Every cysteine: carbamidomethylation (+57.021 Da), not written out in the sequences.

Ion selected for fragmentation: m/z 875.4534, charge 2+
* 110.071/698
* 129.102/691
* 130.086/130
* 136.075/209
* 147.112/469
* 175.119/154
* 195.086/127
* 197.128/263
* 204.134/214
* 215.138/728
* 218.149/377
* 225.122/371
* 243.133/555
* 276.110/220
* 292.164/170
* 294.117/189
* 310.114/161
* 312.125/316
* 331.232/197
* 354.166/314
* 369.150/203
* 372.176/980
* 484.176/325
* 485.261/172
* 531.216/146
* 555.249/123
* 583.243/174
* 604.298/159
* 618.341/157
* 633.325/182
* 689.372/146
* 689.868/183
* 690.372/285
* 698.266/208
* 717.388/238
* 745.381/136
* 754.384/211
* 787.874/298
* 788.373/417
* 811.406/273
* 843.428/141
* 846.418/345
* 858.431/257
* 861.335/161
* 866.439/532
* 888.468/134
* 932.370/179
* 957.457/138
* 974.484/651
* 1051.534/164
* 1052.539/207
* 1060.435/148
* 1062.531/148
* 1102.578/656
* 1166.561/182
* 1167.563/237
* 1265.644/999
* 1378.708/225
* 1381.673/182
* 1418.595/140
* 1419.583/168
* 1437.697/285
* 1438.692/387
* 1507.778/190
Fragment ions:
- 147.112: y1 +K
- 204.134: y2 +G
- 604.298: y5 +RDE
- 717.388: y6 +L
- 846.418: y7 +E
- 974.484: y8 +Q
- 1102.578: y9 +K
- 1265.644: y10 +Y
- 633.325: y10++
- 1378.708: y11 +I
- 689.868: y11++
- 1507.778: y12 +E
- 754.384: y12++
- 243.133: b2 +EI
- 372.176: b3 +E
- 485.261: b4 +I
- 129.102: y1-H2O
- 130.086: y1-NH3
- 957.457: y8-NH3
- 745.381: y12-H2O++
- 225.122: b2-H2O
- 354.166: b3-H2O
- 215.138: a2
- 866.439: precursor-H2O++
- 292.164: YK internal
- 136.075: imm. Y
- 690.372: y11++ iso1
Possible sequences:
#1 EIEIYKQELRDEGK (99%)
Mods: none | Intensity explained: 55% | Backbone bonds with an ion: 10 of 13 | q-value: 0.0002 | Order taken from the database: E1-I2, R10-E12
Probably co-isolated: SSHGDVDYAQASAELAK/2 at m/z 874.91, with y2 218.149, y3 331.232, b4 369.150, b5 484.176, b6 583.243, y6 618.341, b7 698.266, b8 861.335, b9 932.370, y10 1051.534, b10 1060.435, y11 1166.561

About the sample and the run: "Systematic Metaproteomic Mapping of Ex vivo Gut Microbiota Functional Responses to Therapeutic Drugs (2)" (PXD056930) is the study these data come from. Conditions of this sample: organism: human gut metagenome; material: feces (ex vivo cultured gut microbiota). Proteins were subjected to digestion with trypsin. Tandem mass spectra were obtained on Orbitrap Exploris 480 by means of HCD fragmentation.